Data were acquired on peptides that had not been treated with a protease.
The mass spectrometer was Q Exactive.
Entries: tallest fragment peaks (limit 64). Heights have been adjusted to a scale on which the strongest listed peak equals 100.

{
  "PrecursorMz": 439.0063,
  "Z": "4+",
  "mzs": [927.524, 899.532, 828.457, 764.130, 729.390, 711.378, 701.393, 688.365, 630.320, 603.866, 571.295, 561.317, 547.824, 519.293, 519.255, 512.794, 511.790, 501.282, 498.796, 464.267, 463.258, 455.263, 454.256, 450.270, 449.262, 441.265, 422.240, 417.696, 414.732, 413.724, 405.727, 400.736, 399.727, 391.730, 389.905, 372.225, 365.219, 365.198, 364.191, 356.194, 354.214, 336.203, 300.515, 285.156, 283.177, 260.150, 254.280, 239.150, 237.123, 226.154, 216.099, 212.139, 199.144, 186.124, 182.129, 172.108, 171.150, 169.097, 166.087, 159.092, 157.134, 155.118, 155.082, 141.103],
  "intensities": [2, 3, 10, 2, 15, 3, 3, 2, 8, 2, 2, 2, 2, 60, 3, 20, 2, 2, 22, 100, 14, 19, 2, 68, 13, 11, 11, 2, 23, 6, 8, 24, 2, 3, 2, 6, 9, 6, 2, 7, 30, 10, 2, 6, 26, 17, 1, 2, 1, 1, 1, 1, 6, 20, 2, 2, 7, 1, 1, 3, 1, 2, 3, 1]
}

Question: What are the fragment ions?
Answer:
* 166.09 = y1
* 237.12 = y2
* 365.22 = y3
* 422.24 = y4
* 519.29 = y5
* 260.15 = y5²⁺
* 630.32 = b5
* 729.39 = b6
* 365.20 = b6²⁺
* 828.46 = b7
* 414.73 = b7²⁺
* 927.52 = b8
* 464.27 = b8²⁺
* 512.79 = b9²⁺
* 561.32 = b10²⁺
* 711.38 = b6-H2O
* 356.19 = b6-H2O²⁺
* 405.73 = b7-H2O²⁺
* 455.26 = b8-H2O²⁺
* 701.39 = a6
* 899.53 = a8
* 155.08 = internal PG
* 171.15 = internal VV-CO
* 186.12 = internal GK
* 199.14 = internal VV
* 283.18 = internal PGK
* 354.21 = internal PGKA
* 501.28 = internal RESK

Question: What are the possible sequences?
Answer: ERESKVVVPPLPGKAF (confident, 99%)

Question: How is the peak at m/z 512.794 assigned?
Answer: The peak at m/z 512.794 is b9²⁺: the first 9 residues (ERESKVVVP), charge 2+.

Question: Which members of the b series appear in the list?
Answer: b5, b6, b7, b8, b9 and b10.

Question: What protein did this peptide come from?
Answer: Sorting nexin-3 (Snx3, O70492, Mus musculus), residues 82 to 97.